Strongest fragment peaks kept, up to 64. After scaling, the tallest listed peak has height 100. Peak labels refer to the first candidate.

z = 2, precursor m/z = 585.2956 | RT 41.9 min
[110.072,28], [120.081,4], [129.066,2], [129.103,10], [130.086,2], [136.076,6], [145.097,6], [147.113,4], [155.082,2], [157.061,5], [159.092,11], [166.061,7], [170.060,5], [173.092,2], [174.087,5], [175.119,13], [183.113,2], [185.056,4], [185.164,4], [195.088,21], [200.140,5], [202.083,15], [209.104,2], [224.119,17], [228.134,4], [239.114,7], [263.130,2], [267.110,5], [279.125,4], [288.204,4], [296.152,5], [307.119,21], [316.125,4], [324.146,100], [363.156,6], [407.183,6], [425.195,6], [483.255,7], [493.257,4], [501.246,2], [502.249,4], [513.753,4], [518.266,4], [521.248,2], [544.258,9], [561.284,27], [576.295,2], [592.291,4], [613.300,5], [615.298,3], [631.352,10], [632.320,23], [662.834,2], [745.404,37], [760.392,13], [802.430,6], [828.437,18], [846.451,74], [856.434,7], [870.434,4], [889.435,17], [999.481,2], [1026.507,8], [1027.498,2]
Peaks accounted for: 110.072 Imm-H | 159.092 Imm-W | 175.119 y1 | 239.114 internal-HT | 296.152 a2 | 324.146 b2 | 407.183 b3-H2O | 425.195 b3 | 483.255 y9-H2O++ | 544.258 y5-NH3 | 561.284 y5 | 576.295 p-H2O++ | 615.298 y6-NH3 | 632.320 y6 | 745.404 y7 | 828.437 y8-H2O | 846.451 y8
Ranking:
#1 WHTIAPMGTR	99%
Formula: C52H80N16O13S
Calculated mass: 1168.5811 Da
Source protein: Kelch-like protein 20 (KLHL20, Q9Y2M5)
Location: 487-496
Taxon: Homo sapiens
Order not fixed by the main ion series: W1-H2, P6-T9

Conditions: Species sampled: Homo sapiens. Proteolysis was carried out with trypsin. Fragmentation | HCD.